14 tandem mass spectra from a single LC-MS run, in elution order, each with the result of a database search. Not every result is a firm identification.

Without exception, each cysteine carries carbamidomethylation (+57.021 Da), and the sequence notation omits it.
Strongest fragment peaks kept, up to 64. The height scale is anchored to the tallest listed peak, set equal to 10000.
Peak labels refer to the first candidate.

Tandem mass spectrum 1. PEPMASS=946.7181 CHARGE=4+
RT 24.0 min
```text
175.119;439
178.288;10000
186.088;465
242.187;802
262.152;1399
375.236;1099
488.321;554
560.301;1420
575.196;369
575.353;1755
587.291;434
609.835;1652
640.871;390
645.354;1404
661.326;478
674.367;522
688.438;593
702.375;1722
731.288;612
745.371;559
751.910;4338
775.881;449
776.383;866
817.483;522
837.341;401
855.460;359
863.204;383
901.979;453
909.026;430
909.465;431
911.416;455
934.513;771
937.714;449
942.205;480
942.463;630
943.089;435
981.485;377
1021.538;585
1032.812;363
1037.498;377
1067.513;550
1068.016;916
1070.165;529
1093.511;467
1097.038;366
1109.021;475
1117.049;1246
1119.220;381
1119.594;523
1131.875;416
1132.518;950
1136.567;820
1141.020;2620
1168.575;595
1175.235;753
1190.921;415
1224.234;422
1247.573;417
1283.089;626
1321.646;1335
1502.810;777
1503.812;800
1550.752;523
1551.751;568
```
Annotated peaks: 175.12 -> y1, 186.09 -> int AN, 262.15 -> y2, 375.24 -> y3, 488.32 -> y4, 560.30 -> b11++, 575.20 -> int PAMCD, 575.35 -> y5, 609.84 -> b12++, 645.35 -> b13++, 661.33 -> y12++, 688.44 -> y6, 702.38 -> b15++, 751.91 -> b16++, 775.88 -> y14++, 776.38 -> y14++ iso1, 817.48 -> y7, 934.51 -> b9, 942.21 -> precursor-NH3++++, 942.46 -> precursor-NH3++++ iso1, 981.49 -> b20++, 1021.54 -> y9, 1067.51 -> b22++, 1068.02 -> b22++ iso1, 1070.17 -> b32+++, 1109.02 -> y21-CH4SO++, 1117.05 -> b23++, 1119.59 -> b11, 1136.57 -> y10, 1141.02 -> y21++, 1247.57 -> y24++, 1283.09 -> y25++, 1321.65 -> y12, 1502.81 -> b16, 1503.81 -> b16 iso1, 1550.75 -> y14, 1551.75 -> y14 iso1
Likeliest peptide: KALHEANAVGQVAGGVPAMCDGVTQGQDGM(+15.99)ELSLLSR as its M+1 isotope
Conf.: 99%
Runners-up: none
Intensity explained: 61%
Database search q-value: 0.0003

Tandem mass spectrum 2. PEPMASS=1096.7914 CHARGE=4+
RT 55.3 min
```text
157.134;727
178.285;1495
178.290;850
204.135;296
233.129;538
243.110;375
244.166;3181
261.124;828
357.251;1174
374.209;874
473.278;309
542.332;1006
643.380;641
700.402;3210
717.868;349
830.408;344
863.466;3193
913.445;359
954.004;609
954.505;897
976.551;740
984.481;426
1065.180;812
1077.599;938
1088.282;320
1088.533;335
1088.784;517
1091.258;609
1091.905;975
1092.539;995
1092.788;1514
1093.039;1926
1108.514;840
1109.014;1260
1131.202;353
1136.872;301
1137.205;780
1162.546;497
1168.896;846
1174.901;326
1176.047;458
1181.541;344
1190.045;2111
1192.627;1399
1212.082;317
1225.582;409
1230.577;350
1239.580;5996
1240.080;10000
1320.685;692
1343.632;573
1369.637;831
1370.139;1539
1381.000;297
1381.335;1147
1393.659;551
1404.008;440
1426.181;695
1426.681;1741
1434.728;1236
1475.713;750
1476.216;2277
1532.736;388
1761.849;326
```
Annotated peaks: 157.13 -> a2, 233.13 -> int PY-CO, 243.11 -> int NQ, 244.17 -> y2, 261.12 -> int PY, 357.25 -> y3, 374.21 -> int PYL, 473.28 -> int VPYL, 542.33 -> y5, 643.38 -> y6, 700.40 -> y7, 717.87 -> y13++, 863.47 -> y8, 954.00 -> y17++, 954.51 -> y17++ iso1, 976.55 -> y9, 1077.60 -> y10, 1092.54 -> precursor-NH3++++, 1092.79 -> precursor-NH3++++ iso1, 1093.04 -> precursor-NH3++++ iso2, 1108.51 -> b19++, 1109.01 -> b19++ iso1, 1136.87 -> b29+++, 1137.21 -> b29+++ iso1, 1181.54 -> b20-NH3++, 1190.05 -> b20++, 1192.63 -> y11, 1230.58 -> b21-H2O++, 1239.58 -> b21++, 1240.08 -> b21++ iso1, 1320.69 -> y12, 1369.64 -> b23++, 1370.14 -> b23++ iso1, 1381.00 -> b36+++, 1381.34 -> b36+++ iso1, 1426.18 -> b24++, 1426.68 -> b24++ iso1, 1434.73 -> y13, 1475.71 -> b25++, 1476.22 -> b25++ iso1, 1532.74 -> b26++
Likeliest peptide: ALSQFMLDLHTEQHGYSE(+14.02)NYVPYLVNQDTLYGTGQLPK
Conf.: 15%
Runners-up: ALSQFMLDLHTE(+14.02)QHGYSENYVPYLVNQDTLYGTGQLPK (15%); ALSQFMLD(+14.02)LHTEQHGYSENYVPYLVNQDTLYGTGQLPK (5%)
The peaks do not settle the modification site.

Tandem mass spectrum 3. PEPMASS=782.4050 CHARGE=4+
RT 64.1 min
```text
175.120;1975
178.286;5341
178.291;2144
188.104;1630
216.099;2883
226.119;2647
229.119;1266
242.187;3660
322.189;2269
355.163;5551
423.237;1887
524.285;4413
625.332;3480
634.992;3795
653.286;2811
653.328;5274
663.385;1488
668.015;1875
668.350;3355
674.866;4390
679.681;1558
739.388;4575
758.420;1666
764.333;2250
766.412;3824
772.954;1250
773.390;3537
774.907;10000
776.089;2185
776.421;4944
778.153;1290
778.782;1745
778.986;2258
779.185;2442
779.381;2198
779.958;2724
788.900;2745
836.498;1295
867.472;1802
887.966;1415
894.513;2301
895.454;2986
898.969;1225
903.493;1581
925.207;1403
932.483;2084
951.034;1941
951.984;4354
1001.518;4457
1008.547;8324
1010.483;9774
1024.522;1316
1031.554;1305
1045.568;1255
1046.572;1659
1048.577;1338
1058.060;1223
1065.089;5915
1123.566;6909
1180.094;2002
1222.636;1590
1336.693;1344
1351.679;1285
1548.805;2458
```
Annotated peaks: 175.12 -> y1, 322.19 -> y2, 355.16 -> int PQE, 423.24 -> y3, 524.29 -> y4, 653.33 -> y5, 766.41 -> y6, 778.15 -> precursor-NH3++++, 788.90 -> y13++, 895.45 -> y7, 1010.48 -> y8, 1123.57 -> y9, 1222.64 -> y10, 1351.68 -> y11
Likeliest peptide: LHK(+14.02)AHYVLM(+15.99)NVE(+14.02)APQEVIDELETTFR
Conf.: 65%
Runners-up: LHKAHYVLM(+15.99)NVE(+14.02)APQE(+14.02)VIDELETTFR (5%)
The peaks do not settle the modification site.

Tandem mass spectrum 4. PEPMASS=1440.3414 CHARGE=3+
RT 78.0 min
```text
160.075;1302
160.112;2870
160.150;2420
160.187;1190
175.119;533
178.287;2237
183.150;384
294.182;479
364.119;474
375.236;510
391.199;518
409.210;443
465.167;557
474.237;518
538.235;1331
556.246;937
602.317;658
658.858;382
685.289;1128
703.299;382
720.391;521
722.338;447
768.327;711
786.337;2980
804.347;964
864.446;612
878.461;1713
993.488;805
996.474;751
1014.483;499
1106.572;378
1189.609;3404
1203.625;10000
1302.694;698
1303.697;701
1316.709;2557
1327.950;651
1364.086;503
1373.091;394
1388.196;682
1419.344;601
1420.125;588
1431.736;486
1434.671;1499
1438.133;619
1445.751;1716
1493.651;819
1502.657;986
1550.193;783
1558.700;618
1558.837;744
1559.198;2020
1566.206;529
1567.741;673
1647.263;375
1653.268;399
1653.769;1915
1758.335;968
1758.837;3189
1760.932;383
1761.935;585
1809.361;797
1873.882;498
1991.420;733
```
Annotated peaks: 175.12 -> y1, 364.12 -> int SM(+15.99)E, 375.24 -> y3, 409.21 -> b4-H2O, 465.17 -> int SM(+15.99)ET, 556.25 -> b5-H2O, 602.32 -> y11++, 658.86 -> y12++, 685.29 -> b6-H2O, 703.30 -> b6, 720.39 -> y6, 786.34 -> b7-H2O, 804.35 -> b7, 878.46 -> y8, 993.49 -> y9, 996.47 -> b9-H2O, 1014.48 -> b9, 1106.57 -> y10, 1203.63 -> y11, 1316.71 -> y12, 1434.67 -> precursor-NH3+++, 1445.75 -> y13, 1558.70 -> b28++, 1558.84 -> y14, 1559.20 -> b28++ iso1, 1653.27 -> y30++, 1758.34 -> y32++, 1758.84 -> y32++ iso1, 1760.93 -> y16, 1761.94 -> y16 iso1
Likeliest peptide: EPISM(+15.99)ETPIGDDEDSHLGDFIEDTTLELPLDSATTE(+14.02)SLR
Conf.: 35%
Runners-up: none

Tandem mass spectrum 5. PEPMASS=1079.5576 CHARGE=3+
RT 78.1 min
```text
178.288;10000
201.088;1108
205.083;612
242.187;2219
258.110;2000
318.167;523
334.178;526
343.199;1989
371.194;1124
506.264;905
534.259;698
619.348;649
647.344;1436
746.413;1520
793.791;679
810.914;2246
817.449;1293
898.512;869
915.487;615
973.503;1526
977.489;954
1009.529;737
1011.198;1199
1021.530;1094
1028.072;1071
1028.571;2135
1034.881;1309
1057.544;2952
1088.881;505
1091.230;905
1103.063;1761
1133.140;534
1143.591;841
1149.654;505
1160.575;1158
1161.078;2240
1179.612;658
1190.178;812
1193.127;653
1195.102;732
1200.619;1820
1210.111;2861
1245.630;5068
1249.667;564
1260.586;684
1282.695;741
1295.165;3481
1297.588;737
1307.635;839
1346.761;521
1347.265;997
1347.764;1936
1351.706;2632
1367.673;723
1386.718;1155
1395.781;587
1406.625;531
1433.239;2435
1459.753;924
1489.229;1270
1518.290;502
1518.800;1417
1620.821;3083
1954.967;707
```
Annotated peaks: 201.09 -> b2, 205.08 -> y2, 258.11 -> b3, 318.17 -> y3, 334.18 -> int GLY, 343.20 -> a4, 371.19 -> b4, 506.26 -> a5, 534.26 -> b5, 619.35 -> a6, 647.34 -> b6, 746.41 -> b7, 817.45 -> b8, 898.51 -> b9-H2O, 915.49 -> y16++, 977.49 -> b17++, 1021.53 -> y18++, 1057.54 -> y10, 1103.06 -> y19++, 1160.58 -> y20++, 1161.08 -> y20++ iso1, 1210.11 -> y21++, 1245.63 -> y22++, 1282.70 -> y12, 1295.17 -> y23++, 1351.71 -> y24++, 1395.78 -> y13, 1433.24 -> y25++, 1459.75 -> b26++, 1518.29 -> y27++, 1518.80 -> y27++ iso1
Likeliest peptide: AEGLYLVAVDYPDRYDLPKPPMGPLFLAD as its M+1 isotope
Conf.: 99%
Runners-up: none
Intensity explained: 51%
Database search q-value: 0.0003

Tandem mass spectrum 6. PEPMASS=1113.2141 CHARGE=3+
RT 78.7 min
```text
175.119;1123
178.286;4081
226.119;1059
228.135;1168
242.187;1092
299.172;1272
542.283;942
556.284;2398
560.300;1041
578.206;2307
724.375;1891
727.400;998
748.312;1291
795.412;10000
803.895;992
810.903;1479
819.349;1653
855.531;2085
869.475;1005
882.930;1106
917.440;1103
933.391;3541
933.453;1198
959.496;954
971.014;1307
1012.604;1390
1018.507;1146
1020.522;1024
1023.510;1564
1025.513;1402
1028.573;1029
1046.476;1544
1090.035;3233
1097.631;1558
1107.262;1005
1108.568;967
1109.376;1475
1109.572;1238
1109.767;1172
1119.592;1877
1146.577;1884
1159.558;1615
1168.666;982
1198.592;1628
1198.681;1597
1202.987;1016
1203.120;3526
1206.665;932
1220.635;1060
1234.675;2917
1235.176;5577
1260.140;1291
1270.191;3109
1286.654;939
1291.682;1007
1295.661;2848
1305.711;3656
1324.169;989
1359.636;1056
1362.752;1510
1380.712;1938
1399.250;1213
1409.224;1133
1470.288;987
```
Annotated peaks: 226.12 -> int PQ, 228.14 -> int QV, 299.17 -> int LNA, 556.28 -> b6, 560.30 -> b12++, 578.21 -> y6, 724.38 -> b8, 748.31 -> y8, 795.41 -> b9, 810.90 -> b17++, 819.35 -> y9, 933.39 -> y10, 933.45 -> b20++, 1020.52 -> b11, 1025.51 -> b22++, 1046.48 -> y11, 1090.04 -> b23++, 1119.59 -> b12, 1146.58 -> b24++, 1159.56 -> y12, 1203.12 -> b25++, 1220.64 -> b13, 1260.14 -> b26++, 1286.65 -> b27-H2O++, 1291.68 -> b14, 1295.66 -> b27++, 1324.17 -> b28++, 1359.64 -> y14, 1380.71 -> b29++, 1409.22 -> b30++
Likeliest peptide: RAAGEAPAAPQVTAE(+14.02)DASASLAELLNAGLGGSDNE
Conf.: 40%
Runners-up: RAAGEAPAAPQVTAEDASASLAE(+14.02)LLNAGLGGSDNE (20%); RAAGEAPAAPQVTAED(+14.02)ASASLAELLNAGLGGSDNE (15%)
The peaks do not settle the modification site.

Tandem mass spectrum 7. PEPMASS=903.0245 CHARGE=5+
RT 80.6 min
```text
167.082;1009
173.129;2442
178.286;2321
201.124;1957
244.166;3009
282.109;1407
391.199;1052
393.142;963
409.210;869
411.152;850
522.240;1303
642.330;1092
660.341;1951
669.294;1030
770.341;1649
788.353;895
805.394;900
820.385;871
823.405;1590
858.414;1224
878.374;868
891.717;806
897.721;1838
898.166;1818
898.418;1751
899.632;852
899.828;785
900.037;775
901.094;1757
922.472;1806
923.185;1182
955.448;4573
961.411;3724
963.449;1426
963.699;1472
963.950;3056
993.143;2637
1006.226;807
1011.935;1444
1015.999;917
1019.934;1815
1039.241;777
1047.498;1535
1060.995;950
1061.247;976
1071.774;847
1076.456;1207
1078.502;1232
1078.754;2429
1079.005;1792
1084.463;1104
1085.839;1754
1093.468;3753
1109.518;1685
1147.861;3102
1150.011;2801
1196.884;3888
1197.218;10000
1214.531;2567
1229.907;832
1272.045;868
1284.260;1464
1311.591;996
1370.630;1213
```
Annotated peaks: 173.13 -> a2, 201.12 -> b2, 244.17 -> y2, 642.33 -> b7-H2O, 660.34 -> b7, 805.39 -> b8-H2O, 823.41 -> b8, 858.41 -> y22+++, 922.47 -> b9, 1197.22 -> y30+++, 1370.63 -> b13
Likeliest peptide: SLASMGIYVFDADYLYELLEEDDRDEN(+0.98)SSHDFGKDLIPK
Conf.: 40%
Runners-up: none

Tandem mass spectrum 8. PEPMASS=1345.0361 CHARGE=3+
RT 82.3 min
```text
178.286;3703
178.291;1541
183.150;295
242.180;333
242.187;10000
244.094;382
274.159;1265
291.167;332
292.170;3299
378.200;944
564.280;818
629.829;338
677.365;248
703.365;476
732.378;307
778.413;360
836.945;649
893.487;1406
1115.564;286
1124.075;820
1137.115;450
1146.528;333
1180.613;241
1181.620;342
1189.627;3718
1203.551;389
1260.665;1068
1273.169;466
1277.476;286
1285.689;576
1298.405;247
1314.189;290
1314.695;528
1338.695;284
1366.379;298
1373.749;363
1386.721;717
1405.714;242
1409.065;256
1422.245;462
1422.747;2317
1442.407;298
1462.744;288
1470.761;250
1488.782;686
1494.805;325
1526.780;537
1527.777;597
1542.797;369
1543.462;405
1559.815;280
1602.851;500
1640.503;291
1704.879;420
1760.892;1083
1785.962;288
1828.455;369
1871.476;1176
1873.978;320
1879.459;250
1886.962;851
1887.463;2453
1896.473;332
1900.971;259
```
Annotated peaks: 703.37 -> y5, 836.95 -> b17++, 1285.69 -> y10, 1314.19 -> b27-NH3++, 1314.70 -> b13, 1386.72 -> y11, 1422.75 -> b29++, 1470.76 -> y12-NH3, 1526.78 -> y13-H2O, 1527.78 -> y13-NH3, 1542.80 -> b16-NH3, 1559.82 -> b16, 1886.96 -> y35++, 1887.46 -> y35++ iso1
Likeliest peptide: LSGAQVMATDLRASASLVLAGCIAEGTTVVDRIYHIDR as its M+3 isotope
Conf.: 60%
Runners-up: none

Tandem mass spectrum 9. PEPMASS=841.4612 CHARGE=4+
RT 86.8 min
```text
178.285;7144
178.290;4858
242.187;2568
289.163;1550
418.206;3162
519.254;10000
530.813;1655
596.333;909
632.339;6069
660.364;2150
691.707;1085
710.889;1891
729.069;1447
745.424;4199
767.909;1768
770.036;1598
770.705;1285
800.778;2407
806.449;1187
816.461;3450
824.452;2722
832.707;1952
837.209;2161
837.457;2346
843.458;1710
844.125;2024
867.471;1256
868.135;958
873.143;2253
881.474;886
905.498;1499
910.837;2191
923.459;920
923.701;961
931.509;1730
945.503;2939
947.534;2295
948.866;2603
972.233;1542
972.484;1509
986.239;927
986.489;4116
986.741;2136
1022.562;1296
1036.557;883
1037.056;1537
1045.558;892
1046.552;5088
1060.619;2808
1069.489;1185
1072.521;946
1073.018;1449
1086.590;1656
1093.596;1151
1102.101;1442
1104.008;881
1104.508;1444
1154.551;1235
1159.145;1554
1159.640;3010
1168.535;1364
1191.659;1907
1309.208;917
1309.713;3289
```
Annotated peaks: 289.16 -> y2, 418.21 -> y3, 519.25 -> y4, 530.81 -> b11++, 596.33 -> b12++, 632.34 -> y5, 660.36 -> b13++, 710.89 -> b14++, 745.42 -> y6, 767.91 -> b15++, 816.46 -> y7, 824.45 -> b16++, 881.47 -> b17++, 945.50 -> y8, 947.53 -> b10, 1036.56 -> b20-H2O++, 1037.06 -> b20-NH3++, 1045.56 -> b20++, 1046.55 -> y9, 1060.62 -> b11, 1093.60 -> b21-NH3++, 1102.10 -> b21++, 1159.64 -> y10, 1191.66 -> b12, 1309.21 -> b25++, 1309.71 -> b25++ iso1
Likeliest peptide: VGTLPSHLAALMQTNINVQTLLTEAILTENR as its M+1 isotope
Conf.: 90%
Runners-up: none
Intensity explained: 49%

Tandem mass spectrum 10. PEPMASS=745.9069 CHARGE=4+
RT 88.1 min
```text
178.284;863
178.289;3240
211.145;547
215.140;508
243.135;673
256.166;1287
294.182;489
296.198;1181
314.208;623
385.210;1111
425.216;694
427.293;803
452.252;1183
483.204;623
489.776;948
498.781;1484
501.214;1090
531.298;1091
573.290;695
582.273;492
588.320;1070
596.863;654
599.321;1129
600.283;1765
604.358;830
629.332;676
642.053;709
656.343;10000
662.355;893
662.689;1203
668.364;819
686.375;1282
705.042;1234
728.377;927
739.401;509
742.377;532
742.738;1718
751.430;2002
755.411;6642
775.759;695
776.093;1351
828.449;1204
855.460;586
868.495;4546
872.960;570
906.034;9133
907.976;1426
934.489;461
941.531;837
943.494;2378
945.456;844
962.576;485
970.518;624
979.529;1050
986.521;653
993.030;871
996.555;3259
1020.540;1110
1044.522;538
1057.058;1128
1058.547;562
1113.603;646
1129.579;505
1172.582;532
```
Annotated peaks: 215.14 -> int TL, 243.14 -> int LE, 256.17 -> b3, 294.18 -> y2, 385.21 -> b4, 452.25 -> y4, 489.78 -> y9-H2O++, 498.78 -> y9++, 573.29 -> b6, 599.32 -> y5, 656.34 -> y6, 668.36 -> b7-H2O, 686.38 -> b7, 739.40 -> b8-H2O, 755.41 -> y7, 828.45 -> b9, 868.50 -> y8, 907.98 -> b18++, 934.49 -> b19-H2O++, 941.53 -> b10, 943.49 -> b19++, 970.52 -> y28+++, 979.53 -> y9-NH3, 993.03 -> b20++, 996.56 -> y9, 1020.54 -> y19++, 1057.06 -> b21++, 1113.60 -> b22++
Likeliest peptide: AALESTLAAITESLKE(+14.02)GDAVQLVGFGTFK
Conf.: 35%
Runners-up: AALESTLAAITE(+14.02)SLKEGDAVQLVGFGTFK (30%); AALESTLAAITESLKEGD(+14.02)AVQLVGFGTFK (15%); AALESTLAAITESLK(+14.02)EGDAVQLVGFGTFK (5%)
The peaks do not settle the modification site.

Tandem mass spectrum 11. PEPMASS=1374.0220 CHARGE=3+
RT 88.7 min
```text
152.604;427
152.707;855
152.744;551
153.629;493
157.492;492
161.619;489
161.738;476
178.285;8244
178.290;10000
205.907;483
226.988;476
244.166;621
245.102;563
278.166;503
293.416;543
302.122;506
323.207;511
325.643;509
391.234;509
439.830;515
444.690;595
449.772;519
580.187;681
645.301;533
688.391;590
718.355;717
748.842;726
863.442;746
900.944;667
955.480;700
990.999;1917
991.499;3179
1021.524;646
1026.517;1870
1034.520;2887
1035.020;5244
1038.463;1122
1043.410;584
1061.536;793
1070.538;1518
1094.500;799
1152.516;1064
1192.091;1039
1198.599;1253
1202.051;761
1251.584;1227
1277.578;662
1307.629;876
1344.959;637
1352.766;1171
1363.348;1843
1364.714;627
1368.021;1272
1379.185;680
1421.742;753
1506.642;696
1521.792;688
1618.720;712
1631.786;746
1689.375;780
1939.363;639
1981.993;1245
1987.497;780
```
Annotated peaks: 688.39 -> y6, 718.36 -> b6, 955.48 -> b17++, 991.00 -> b18++, 991.50 -> b18++ iso1, 1021.52 -> y9, 1026.52 -> b19++, 1034.52 -> y20++, 1035.02 -> y20++ iso1, 1061.54 -> b9, 1192.09 -> b22++, 1368.02 -> precursor-NH3+++, 1521.79 -> y14
Likeliest peptide: DFDAIRPVFFSTSQLGQAAPSFGGTTGTLQDAFDLEALK as its M+1 isotope
Conf.: 50%
Runners-up: DFDAIRPVFFSTSQLGQAAPSFGGTTGTLQ(+0.98)DAFDLEALK (5%)
The extra dalton could be deamidation or an isotope peak.

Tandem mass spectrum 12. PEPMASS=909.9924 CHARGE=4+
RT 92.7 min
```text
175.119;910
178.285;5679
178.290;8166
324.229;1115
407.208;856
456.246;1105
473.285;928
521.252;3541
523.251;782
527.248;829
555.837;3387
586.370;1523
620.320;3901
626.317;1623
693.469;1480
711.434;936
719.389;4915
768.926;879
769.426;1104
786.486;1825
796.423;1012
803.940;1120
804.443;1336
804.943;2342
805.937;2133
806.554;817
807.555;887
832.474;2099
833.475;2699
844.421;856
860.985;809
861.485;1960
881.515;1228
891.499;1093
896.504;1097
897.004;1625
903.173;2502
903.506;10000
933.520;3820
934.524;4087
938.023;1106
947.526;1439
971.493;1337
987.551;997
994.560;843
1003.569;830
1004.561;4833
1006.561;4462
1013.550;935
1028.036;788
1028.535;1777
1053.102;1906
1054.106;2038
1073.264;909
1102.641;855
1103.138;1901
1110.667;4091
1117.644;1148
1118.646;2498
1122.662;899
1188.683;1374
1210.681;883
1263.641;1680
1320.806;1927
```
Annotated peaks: 175.12 -> y1, 456.25 -> b4, 473.29 -> y4, 555.84 -> y11++, 586.37 -> y5, 711.43 -> y14++, 786.49 -> y7, 805.94 -> b15++, 903.51 -> y17-H2O++, 947.53 -> b9-H2O, 971.49 -> b18++, 1013.55 -> y19++, 1028.04 -> b19++, 1028.54 -> b19++ iso1, 1110.67 -> y11, 1263.64 -> b23++, 1320.81 -> y13
Likeliest peptide: LNVEPGKLNEAFINAMAEICTPLPGAVSLLNAIR as its M+1 isotope
Conf.: 90%
Runners-up: none
Intensity explained: 28%
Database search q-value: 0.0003

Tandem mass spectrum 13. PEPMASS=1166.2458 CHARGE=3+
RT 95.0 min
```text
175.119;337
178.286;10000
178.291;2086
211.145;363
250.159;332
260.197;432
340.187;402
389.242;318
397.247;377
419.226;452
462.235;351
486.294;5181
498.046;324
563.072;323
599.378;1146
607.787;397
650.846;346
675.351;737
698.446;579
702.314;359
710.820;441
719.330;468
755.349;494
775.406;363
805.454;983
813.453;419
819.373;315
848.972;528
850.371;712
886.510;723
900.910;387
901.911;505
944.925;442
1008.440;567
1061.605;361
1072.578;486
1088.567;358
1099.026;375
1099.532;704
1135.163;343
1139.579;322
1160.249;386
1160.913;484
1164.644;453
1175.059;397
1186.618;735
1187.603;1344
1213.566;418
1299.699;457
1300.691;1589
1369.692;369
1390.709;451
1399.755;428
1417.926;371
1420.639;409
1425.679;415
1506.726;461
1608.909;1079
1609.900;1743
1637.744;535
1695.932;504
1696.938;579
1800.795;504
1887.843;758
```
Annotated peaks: 211.15 -> int PL, 260.20 -> y2, 340.19 -> int LPE, 389.24 -> y3, 397.25 -> int SPLV, 486.29 -> y4, 599.38 -> y5, 650.85 -> y12++, 698.45 -> y6, 719.33 -> b6, 805.45 -> y15++, 848.97 -> y16++, 850.37 -> b7, 886.51 -> y8, 1008.44 -> b9, 1072.58 -> y10, 1160.25 -> precursor-H2O+++, 1187.60 -> y11, 1300.69 -> y12, 1399.76 -> y13, 1420.64 -> b13-H2O, 1609.90 -> y15, 1637.74 -> b15, 1696.94 -> y16, 1800.80 -> b16, 1887.84 -> b17
Likeliest peptide: ITDEM(+15.99)LMSASETLAQYSPLVLN(+0.98)GEGMVLPELK
Conf.: 95%
Runners-up: none
Intensity explained: 44%
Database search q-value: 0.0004

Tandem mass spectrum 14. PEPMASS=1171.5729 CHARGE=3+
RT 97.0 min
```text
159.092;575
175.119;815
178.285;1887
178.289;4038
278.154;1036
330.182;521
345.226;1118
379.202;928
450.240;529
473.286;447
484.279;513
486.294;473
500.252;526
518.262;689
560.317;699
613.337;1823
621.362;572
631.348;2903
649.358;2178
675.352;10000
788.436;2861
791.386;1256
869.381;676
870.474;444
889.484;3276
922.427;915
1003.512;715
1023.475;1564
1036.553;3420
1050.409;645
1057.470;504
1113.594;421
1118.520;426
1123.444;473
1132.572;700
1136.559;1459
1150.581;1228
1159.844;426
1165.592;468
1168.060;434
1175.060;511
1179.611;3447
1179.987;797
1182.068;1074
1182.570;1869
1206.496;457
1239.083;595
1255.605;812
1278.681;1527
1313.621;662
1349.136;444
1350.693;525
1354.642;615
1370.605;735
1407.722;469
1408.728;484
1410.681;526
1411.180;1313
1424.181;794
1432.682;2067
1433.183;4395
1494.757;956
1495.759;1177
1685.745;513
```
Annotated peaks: 159.09 -> Imm-W, 278.15 -> y2, 330.18 -> b3-H2O, 379.20 -> y3, 450.24 -> y4, 518.26 -> b5-H2O, 621.36 -> a6, 631.35 -> b6-H2O, 649.36 -> b6, 675.35 -> y6, 788.44 -> y7, 870.47 -> b9-H2O, 889.48 -> y8, 1003.51 -> b10, 1036.55 -> y9, 1132.57 -> b11-H2O, 1150.58 -> b11, 1179.61 -> y10, 1182.07 -> y20++, 1182.57 -> y20++ iso1, 1255.61 -> y21++, 1278.68 -> y11, 1407.72 -> y12, 1408.73 -> y12 iso1, 1424.18 -> y25-NH3++, 1432.68 -> y25++, 1433.18 -> y25++ iso1, 1494.76 -> y13, 1495.76 -> y13 iso1
Likeliest peptide: FSLSTLPAADFPNLDDWQSEVE(+14.02)FTLPQATMK
Conf.: 40%
Runners-up: none

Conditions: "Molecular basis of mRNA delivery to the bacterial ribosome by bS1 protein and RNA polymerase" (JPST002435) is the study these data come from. This one is from Escherichia coli. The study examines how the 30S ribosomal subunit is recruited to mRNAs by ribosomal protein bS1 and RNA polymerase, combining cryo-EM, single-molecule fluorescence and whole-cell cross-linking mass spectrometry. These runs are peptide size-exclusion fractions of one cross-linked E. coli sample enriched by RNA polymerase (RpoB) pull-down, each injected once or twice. The sample: fraction: peptide SEC fraction 5. Protease for the digest: trypsin. Precursors were fragmented using HCD; instrument: Orbitrap Fusion Lumos.